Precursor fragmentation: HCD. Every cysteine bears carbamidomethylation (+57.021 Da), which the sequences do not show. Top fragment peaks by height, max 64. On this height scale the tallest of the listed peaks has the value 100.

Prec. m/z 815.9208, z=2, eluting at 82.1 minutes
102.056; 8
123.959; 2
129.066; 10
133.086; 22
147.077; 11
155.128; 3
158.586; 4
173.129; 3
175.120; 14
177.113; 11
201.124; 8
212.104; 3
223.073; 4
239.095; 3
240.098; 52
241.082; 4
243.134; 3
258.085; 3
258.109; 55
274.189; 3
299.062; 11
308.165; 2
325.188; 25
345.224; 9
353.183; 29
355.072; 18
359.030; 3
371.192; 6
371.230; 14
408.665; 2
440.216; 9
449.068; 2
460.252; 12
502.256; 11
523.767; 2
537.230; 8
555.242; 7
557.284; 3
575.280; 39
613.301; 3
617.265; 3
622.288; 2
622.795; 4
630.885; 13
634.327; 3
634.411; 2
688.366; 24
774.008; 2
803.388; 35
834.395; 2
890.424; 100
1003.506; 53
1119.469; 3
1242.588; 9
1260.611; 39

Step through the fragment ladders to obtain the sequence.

The precursor sits at m/z 815.9208 with charge 2+, so the neutral mass is 1629.827 Da.

y ladder (C-terminus first), start = water + proton (19.018):
y1 175.120: +156.102 = R
y2 274.189: +99.069 = V
y3 345.224: +71.035 = A
y4 460.252: +115.028 = D
y5 575.280: +115.028 = D
y6 688.366: +113.086 = L/I
y7 803.388: +115.022 = D
y8 890.424: +87.036 = S
y9 1003.506: +113.082 = L/I
y11 1260.611: +257.105 = a gap consistent with A + W, or E + Q
From the last y ion to the whole peptide (MH+): 370.22 = an unresolved gap

b ladder as read from the N-terminus, with a proton (1.007) as the base:
b2 243.134: +242.127 = a gap consistent with E + L/I, or K + N
b3 371.230: +128.096 = K

What the steps support is [242.127 Da]K[257.105 Da]LSDLDDAVR; they leave the rest open. Each L may be isoleucine.

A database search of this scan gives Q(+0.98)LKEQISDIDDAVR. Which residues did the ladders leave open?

Gap 242.127 -> Q(+0.98)L (242.127)
Gap 257.105 -> EQ (257.101)
Whole peptide: calculated 1629.821 Da, measured 1629.827.

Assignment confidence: very strong, 99%
Annotation:
- a1, 102.056
- internal-IS-CO, 173.129
- y1, 175.120
- internal-IS, 201.124
- internal-EQ-H2O, 240.098
- b2, 243.134
- internal-EQ, 258.109
- y2, 274.189
- y3, 345.224
- internal-EQI-H2O, 353.183
- internal-EQI, 371.192
- b3, 371.230
- y4, 460.252
- y9++, 502.256
- y10-H2O++, 557.284
- y5, 575.280
- y11-NH3++, 622.288
- y6, 688.366
- y7, 803.388
- y8, 890.424
- y9, 1003.506
- y11-H2O, 1242.588
- y11, 1260.611